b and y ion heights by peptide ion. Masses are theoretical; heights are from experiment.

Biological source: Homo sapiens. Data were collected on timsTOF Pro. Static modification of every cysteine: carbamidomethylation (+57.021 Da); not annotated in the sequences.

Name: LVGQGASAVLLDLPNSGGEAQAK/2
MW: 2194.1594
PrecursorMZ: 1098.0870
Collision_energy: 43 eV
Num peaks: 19
346.208 72 y3
398.240 30 b4
417.246 15 y4
526.298 50 b6
613.330 53 b7
684.367 24 b8
747.363 68 y8
783.436 32 b9
896.520 16 b10
958.459 46 y10
1009.604 32 b11
1071.543 12 y11
1124.631 26 b12
1186.570 100 y12
1237.715 12 b13
1299.654 27 y13
1412.738 14 y14
1511.806 30 y15
1582.844 27 y16

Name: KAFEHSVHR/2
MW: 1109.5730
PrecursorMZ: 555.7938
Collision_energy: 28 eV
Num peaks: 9
347.208 38 b3
411.246 87 y3
476.250 79 b4
498.278 50 y4
613.309 91 b5
635.337 100 y5
764.380 57 y6
911.448 64 y7
982.485 41 y8

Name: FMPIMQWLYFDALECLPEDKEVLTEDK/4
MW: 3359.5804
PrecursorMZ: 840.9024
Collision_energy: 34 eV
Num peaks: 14
489.253 28 b4
605.314 30 y5
620.294 22 b5
651.825 48 y11++
748.352 24 b6
934.431 31 b7
1002.478 58 y17++
1076.012 100 y18++
1076.547 38 y9
1157.543 51 y19++
1210.579 23 b9
1302.642 11 y11
1357.647 30 b10
1543.711 24 b12

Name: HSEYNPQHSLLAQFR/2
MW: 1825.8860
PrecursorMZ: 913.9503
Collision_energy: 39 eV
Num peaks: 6
450.246 46 y3
517.204 100 b4
631.247 91 b5
834.483 20 y7
1473.760 46 y12
1689.834 48 y14

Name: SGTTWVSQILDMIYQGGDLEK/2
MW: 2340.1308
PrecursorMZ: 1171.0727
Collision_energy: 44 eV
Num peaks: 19
389.239 65 y3
533.235 29 b5
561.288 87 y5
618.309 100 y6
632.304 62 b6
719.336 50 b7
746.368 55 y7
847.394 17 b8
909.431 20 y8
960.479 56 b9
1022.515 24 y9
1153.556 61 y10
1188.589 26 b11
1268.583 11 y11
1319.630 46 b12
1381.667 78 y12
1432.714 36 b13
1494.751 9 y13
1622.809 41 y14

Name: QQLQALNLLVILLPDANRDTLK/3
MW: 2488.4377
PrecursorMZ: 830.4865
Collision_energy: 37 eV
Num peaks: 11
260.197 52 y2
361.245 26 y3
370.208 36 b3
734.430 29 y13++
790.972 45 y14++
904.536 12 y16++
961.078 100 y17++
996.596 38 y18++
1029.532 60 y9
1060.625 47 y19++
1368.785 38 y12

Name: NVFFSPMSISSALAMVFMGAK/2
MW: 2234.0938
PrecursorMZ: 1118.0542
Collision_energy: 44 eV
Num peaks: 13
361.187 95 b3
508.255 76 b4
553.280 31 y5
595.287 100 b5
652.349 38 y6
783.389 62 y7
854.426 84 y8
1023.497 71 b9
1110.529 17 b10
1125.579 40 y11
1212.612 55 y12
1412.728 53 y14
1452.719 57 b14

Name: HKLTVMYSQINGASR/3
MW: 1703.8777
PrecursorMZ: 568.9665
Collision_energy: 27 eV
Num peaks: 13
262.151 18 y2
266.161 34 b2
333.188 44 y3
390.210 90 y4
480.752 79 b8++
504.252 100 y5
579.361 42 b5
686.856 45 b12++
710.402 66 b6
745.395 81 y7
832.427 23 y8
995.490 76 y9
1126.531 61 y10

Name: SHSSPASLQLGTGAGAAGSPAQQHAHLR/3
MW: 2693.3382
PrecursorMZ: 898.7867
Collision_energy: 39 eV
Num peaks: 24
225.098 82 b2
284.130 84 b6++
288.203 10 y2
312.130 66 b3
317.183 67 y5++
399.162 27 b4
425.262 30 y3
529.286 100 y9++
533.270 60 b11++
567.252 38 b6
676.334 41 b15++
761.417 21 y6
843.925 83 y18++
900.467 25 y19++
960.512 18 y8
1008.511 9 b10
1057.565 38 y9
1148.599 10 y24++
1192.115 10 y25++
1235.631 37 y26++
1260.621 36 b27++
1272.656 10 y12
1294.639 38 b14
1528.773 10 y16